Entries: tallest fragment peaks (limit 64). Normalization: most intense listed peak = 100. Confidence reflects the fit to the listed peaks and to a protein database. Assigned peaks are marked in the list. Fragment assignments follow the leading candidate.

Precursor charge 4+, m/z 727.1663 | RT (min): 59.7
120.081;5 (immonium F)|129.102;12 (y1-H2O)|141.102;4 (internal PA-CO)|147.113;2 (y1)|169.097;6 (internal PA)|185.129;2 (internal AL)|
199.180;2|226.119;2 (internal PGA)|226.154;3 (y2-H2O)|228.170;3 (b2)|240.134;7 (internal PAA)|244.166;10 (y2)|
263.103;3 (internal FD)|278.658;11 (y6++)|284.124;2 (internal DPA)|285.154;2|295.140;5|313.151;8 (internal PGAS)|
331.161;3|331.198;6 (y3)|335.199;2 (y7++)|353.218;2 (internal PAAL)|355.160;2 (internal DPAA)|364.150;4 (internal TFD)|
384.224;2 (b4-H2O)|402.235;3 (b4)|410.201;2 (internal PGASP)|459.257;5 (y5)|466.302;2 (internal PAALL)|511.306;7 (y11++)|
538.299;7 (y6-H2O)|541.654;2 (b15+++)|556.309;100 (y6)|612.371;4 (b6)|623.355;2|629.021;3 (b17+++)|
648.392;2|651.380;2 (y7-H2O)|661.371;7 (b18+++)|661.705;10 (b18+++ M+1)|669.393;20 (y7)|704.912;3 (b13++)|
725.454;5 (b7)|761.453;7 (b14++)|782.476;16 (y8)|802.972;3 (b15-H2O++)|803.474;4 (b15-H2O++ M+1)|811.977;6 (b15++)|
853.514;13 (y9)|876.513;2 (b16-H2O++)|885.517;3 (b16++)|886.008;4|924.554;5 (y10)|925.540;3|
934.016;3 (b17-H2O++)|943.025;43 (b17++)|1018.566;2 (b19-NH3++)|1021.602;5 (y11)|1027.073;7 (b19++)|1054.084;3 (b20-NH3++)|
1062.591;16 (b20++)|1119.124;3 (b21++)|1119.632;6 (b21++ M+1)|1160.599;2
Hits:
  VKSSPLIEKLQANLTFDPAALLPGASPK (very high)
Calculated mass: 2904.6324 Da; Bond coverage: 18 of 27; Protein's organism: Homo sapiens; Neutral mass: 2904.636 Da; Order not fixed by the main ion series: V1-K2, P5-L6, E8-N13, G24-A25

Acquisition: The sample originates from Homo sapiens. Peptides were generated by digestion with trypsin. MS/MS fragmentation: HCD.